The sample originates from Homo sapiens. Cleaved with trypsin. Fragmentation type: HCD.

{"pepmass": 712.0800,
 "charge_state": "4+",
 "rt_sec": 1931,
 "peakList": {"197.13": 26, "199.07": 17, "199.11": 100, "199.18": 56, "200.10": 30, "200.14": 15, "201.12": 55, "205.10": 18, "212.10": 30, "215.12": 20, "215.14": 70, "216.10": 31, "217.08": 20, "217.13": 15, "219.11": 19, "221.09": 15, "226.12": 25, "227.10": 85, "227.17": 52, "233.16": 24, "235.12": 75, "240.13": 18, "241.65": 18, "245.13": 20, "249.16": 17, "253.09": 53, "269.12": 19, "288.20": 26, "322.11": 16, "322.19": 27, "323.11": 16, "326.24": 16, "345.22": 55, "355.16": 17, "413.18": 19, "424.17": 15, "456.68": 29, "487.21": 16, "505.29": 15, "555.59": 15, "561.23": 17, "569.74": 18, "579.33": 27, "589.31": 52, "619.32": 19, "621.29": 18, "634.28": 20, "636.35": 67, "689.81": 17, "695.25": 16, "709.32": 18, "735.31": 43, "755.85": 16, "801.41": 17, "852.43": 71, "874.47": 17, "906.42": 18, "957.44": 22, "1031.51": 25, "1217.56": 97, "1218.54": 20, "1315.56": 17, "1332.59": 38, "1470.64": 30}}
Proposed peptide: ATFPPEWAQLPHHDSYDSEGPHGLR as its M+1 isotope 75%; alternatively ATFPPEWAQ(deam)LPHHDSYDSEGPHGLR 10%
Either deamidation, or the instrument picked a heavier isotope.
From protein: Gamma-glutamylaminecyclotransferase (GGACT, Q9BVM4)
Residues: 122-146
Species: Homo sapiens
Observed mass: 2844.291 Da (M+1 peak)
Fragment ions (best match): y4²⁺ at 241.65; y2 at 288.20; y3 at 345.22; internal PEW at 413.18; y5 at 579.33; y6-NH3 at 619.32; y6 at 636.35; internal PPEWAQ at 709.32; y13²⁺ at 735.31; y8 at 852.43; y11 at 1217.56; y12-NH3 at 1315.56; y12 at 1332.59